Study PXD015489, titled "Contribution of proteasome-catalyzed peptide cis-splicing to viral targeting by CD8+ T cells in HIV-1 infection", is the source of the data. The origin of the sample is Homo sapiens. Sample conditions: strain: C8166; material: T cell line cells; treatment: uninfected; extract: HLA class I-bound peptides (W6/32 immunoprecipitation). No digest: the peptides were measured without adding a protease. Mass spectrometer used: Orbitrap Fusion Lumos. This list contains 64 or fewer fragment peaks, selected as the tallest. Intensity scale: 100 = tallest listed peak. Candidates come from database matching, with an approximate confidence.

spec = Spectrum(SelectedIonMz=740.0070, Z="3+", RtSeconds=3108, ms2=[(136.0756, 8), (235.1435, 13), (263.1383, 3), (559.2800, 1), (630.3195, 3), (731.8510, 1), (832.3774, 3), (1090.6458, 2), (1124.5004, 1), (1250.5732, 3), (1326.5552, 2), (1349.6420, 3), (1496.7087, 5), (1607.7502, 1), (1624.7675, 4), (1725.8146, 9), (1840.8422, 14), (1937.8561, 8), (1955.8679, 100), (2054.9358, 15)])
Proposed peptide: YVDDTQFVRFDSDAASPRE
Estimated probability: 99%
Lower-ranked matches: none
Modifications: none
Elemental formula: C96H140N26O35
Precursor mass error: +0.8 ppm
Share of listed intensity explained: 97%
Cleavages seen: 11 of 18
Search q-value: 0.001
Protein match: HLA class I histocompatibility antigen, B alpha chain (HLA-B, P01889)
Residues whose order the peaks leave open: R9-D11, S12-D13, A15-E19
Ion assignments: 136.0756 [Y immonium], 235.1435 [a_2], 263.1383 [b_2], 559.2800 [y_5], 630.3195 [y_6], 832.3774 [y_8], 1250.5732 [y_11], 1349.6420 [y_12], 1496.7087 [y_13], 1607.7502 [y_14-NH3], 1624.7675 [y_14], 1725.8146 [y_15], 1840.8422 [y_16], 1937.8561 [y_17-H2O], 1955.8679 [y_17], 2054.9358 [y_18]